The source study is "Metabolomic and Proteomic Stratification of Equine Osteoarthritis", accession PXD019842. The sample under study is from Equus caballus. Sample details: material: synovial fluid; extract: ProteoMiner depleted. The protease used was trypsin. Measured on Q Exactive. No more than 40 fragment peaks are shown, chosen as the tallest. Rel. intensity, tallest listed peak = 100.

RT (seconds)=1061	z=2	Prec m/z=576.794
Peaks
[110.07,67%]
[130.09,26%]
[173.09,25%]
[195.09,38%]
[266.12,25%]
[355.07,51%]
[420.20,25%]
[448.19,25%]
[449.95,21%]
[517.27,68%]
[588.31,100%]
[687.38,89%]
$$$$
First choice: EAAGHVAPTGSR (fairly confident)
PTMs: none
Chemical formula: C47H77N17O17
Calculated monoisotopic mass: 1151.5683 Da
Intensity explained: 78%
Bond coverage: 3 of 11
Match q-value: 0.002
Protein: Perilipin-4 (PLIN4, A0A3Q2LFC7)
Residues: 1164-1175
Species: Equus caballus
Observed mass: 1151.573 Da
Fragment annotation: imm. H 110.07 | a2 173.09 | int GH 195.09 | int AGH 266.12 | b5-H2O 448.19 | y5 517.27 | y6 588.31 | y7 687.38